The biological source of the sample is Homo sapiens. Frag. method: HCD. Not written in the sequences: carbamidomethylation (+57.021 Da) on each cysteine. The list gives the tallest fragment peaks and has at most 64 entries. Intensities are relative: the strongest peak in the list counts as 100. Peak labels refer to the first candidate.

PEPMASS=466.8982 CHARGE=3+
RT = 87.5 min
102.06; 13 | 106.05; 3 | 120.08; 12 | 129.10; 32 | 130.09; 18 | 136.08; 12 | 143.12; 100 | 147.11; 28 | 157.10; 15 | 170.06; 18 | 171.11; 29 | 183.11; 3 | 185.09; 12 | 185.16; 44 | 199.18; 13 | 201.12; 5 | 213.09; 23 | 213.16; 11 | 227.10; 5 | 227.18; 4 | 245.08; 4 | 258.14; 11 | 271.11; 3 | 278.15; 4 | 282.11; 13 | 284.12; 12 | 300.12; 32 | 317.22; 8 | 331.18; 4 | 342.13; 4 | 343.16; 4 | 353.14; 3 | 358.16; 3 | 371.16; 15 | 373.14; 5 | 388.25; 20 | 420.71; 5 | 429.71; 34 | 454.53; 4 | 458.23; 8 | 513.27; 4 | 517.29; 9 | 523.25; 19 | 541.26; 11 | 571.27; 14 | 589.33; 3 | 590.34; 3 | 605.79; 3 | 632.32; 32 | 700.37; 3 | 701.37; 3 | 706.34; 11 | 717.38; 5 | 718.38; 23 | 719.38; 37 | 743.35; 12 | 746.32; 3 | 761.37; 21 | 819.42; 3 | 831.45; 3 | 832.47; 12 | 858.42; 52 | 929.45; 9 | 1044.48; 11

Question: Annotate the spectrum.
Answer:
147.11  y1
317.22  y3
388.25  y4
517.29  y5
632.32  y6
761.37  y7
858.42  y8
429.71  y8^2
929.45  y9
1044.48  y10
571.27  y11^2
171.11  b2
258.14  b3
541.26  b6
129.10  y1-H2O
130.09  y1-NH3
743.35  y7-H2O
420.71  y8-H2O^2
605.79  y12-H2O^2
523.25  b6-H2O
143.12  a2
513.27  a6
157.10  internal-SP-CO
183.11  internal-LS-H2O
185.09  internal-SP
201.12  internal-LS
213.09  internal-PD
227.10  internal-PE
245.08  internal-ED
282.11  internal-SPD-H2O
284.12  internal-PDA
300.12  internal-SPD
342.13  internal-PED
371.16  internal-SPDA
373.14  internal-DEAG
102.06  immonium E

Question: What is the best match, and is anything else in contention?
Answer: GLSPDAPEDEAGIK
ID confidence: almost certain
Lower-ranked matches: none

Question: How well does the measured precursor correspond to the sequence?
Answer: The theoretical value, m/z 466.8964, yields a relative error of +3.8 ppm.

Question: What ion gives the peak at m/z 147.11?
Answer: m/z 147.11 = y1; the last residue (K), charge 1+.

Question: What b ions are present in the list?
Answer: b2, b3 and b6.